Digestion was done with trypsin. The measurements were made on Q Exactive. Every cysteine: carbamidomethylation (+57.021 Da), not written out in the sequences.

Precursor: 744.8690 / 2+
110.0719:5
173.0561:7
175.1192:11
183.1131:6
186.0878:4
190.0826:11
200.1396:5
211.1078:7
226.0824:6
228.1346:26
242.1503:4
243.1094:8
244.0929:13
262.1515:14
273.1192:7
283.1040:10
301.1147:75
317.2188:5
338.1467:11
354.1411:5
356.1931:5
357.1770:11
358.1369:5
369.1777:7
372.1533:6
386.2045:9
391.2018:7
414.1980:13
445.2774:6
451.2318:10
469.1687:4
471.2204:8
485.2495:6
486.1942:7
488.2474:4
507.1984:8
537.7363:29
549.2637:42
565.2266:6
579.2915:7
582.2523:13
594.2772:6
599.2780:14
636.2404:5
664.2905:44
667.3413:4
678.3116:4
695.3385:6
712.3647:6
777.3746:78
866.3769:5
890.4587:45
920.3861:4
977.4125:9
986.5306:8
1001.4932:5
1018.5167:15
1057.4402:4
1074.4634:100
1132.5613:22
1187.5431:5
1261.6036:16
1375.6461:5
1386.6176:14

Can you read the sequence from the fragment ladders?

The precursor at m/z 744.8690 with charge 2+ has a neutral mass of 1487.723 Da.

From a start of water plus a proton (19.018), the y ions read from the C-terminal end:
y1 175.1192: +156.1014 = R
y2 262.1515: +87.0323 = S
y? 549.2637: +287.1122 = a gap, perhaps T + W
y? 664.2905: +115.0268 = D
y? 777.3746: +113.0841 = L/I
y? 890.4587: +113.0841 = L/I
y? 1018.5167: +128.0580 = Q
y? 1132.5613: +114.0446 = N
y? 1261.6036: +129.0423 = E
y? 1375.6461: +114.0425 = N
From the last y ion up to MH+: 113.08 = L/I

b series | from N-terminus | start H+ (1.007):
b2 228.1346: +227.1273 = a gap, perhaps A + R, or L/I + N, or Q + V
b3 357.1770: +129.0424 = E
b4 471.2204: +114.0434 = N
b5 599.2780: +128.0576 = Q
b6 712.3647: +113.0867 = L/I

Together the steps give LNENQLLD[287.1122]SR, with each open stretch written as its mass. Mass does not tell L from I, so L stands for either.

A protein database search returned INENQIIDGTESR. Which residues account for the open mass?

- GTE: calculated 287.112, observed 287.1122
Calculated mass 1487.722 Da; observed 1487.723 Da.

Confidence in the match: secure, 99%
Interpreted peaks:
* 173.0561 = internal DG
* 175.1192 = y1
* 200.1396 = a2
* 211.1078 = b2-NH3
* 226.0824 = internal NE-H2O
* 228.1346 = b2
* 242.1503 = internal QI
* 243.1094 = internal NQ
* 244.0929 = internal NE
* 262.1515 = y2
* 354.1411 = internal ENQ-H2O
* 356.1931 = internal NQI
* 357.1770 = b3
* 358.1369 = internal NEN
* 372.1533 = internal ENQ
* 471.2204 = b4
* 486.1942 = internal NENQ
* 549.2637 = y5
* 582.2523 = b5-NH3
* 599.2780 = b5
* 664.2905 = y6
* 695.3385 = b6-NH3
* 712.3647 = b6
* 777.3746 = y7
* 890.4587 = y8
* 1001.4932 = y9-NH3
* 1018.5167 = y9
* 1132.5613 = y10
* 1261.6036 = y11
* 1375.6461 = y12